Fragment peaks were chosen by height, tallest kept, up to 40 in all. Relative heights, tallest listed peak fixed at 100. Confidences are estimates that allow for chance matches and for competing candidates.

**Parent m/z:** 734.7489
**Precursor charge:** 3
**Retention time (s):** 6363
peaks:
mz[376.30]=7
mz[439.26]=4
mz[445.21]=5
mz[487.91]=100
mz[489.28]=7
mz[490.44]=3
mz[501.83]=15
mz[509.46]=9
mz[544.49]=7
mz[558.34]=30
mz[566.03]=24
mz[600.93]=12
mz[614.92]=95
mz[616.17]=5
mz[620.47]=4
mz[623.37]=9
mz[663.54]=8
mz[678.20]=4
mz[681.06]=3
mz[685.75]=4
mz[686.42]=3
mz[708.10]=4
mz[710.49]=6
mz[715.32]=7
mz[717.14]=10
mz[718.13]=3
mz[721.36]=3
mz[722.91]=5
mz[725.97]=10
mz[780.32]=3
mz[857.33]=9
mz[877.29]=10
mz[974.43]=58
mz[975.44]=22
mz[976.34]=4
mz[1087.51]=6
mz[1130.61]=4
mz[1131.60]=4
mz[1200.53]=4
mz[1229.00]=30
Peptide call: [+229.1629]-RPAS[+79.9663]PALLLPPC[+57.0215]MLK[+229.1629]
Assignment confidence: 99%
Modifications: a TMT 6/10/11-plex tag on the N-terminus, phosphorylation on S4, carbamidomethylation on C12 and a TMT 6/10/11-plex tag on K15
Chemical formula: C91[13C]8H171N22[15N]2O25PS2
Error: +0.6 ppm
Bonds covered: 10 of 14
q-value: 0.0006
Protein: Transcription factor IIIB 50 kDa subunit (BRF2, Q9HAW0)
Protein's organism: Homo sapiens
Precursor neutral mass: 2201.225 Da
Identified fragments:
376.30	y1
489.28	y2
620.47	y3
780.32	y4
877.29	y5
439.26	y5^2+
974.43	y6
487.91	y6^2+
1087.51	y7
544.49	y7^2+
1200.53	y8
600.93	y8^2+
721.36	b4
445.21	b6^2+
501.83	b7^2+
558.34	b8^2+
614.92	b9^2+
857.33	b13^2+
623.37	b4-H3PO4
509.46	b8-H3PO4^2+
1130.61	b9-H3PO4
566.03	b9-H3PO4^2+
975.44	y6 isotope

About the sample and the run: Sample: Homo sapiens. Recorded for this sample: strain: HEK293T; material: cells; extract: phosphopeptide enrichment (Fe-NTA); fraction: 1. Proteins were proteolysed with trypsin. Recorded with CID fragmentation (instrument: Orbitrap Fusion Lumos). Expect fragment mass errors of up to 0.5 m/z.